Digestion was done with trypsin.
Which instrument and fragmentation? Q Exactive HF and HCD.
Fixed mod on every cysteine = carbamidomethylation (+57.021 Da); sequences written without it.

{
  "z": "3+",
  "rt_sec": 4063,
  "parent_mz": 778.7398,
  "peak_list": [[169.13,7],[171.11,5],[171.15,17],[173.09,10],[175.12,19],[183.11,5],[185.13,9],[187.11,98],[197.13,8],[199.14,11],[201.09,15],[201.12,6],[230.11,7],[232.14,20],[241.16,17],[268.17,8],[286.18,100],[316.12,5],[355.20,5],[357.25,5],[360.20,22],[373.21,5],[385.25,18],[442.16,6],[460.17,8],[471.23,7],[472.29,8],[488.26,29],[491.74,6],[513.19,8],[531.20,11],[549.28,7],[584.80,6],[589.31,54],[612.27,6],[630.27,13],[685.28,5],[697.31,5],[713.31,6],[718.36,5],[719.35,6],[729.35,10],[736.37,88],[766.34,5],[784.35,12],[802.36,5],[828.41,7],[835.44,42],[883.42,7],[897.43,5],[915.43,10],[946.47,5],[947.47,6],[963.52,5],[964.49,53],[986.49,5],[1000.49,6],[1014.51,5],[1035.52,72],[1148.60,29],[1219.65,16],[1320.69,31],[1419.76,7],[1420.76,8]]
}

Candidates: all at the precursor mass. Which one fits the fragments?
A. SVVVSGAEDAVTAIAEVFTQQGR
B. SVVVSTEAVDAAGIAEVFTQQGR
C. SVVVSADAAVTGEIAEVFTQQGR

Which one? A, SVVVSGAEDAVTAIAEVFTQQGR.

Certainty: confident, 99%
Ions assigned:
171.11	int AV
171.15	int VV-CO
173.09	int TA
175.12	y1
183.11	int VT-H2O
185.13	int AI
187.11	b2
199.14	int VV
201.09	int AE
201.12	int VT
230.11	int TQ
232.14	y2
268.17	b3-H2O
286.18	b3
316.12	int AED
357.25	a4
360.20	y3
385.25	b4
471.23	y4-NH3
488.26	y4
589.31	y5
718.36	y6-H2O
719.35	y6-NH3
736.37	y6
835.44	y7
897.43	b10-H2O
915.43	b10
946.47	y8-H2O
947.47	y8-NH3
964.49	y8
1014.51	b11
1035.52	y9
1148.60	y10
1219.65	y11
1320.69	y12
1419.76	y13
1420.76	y13 iso1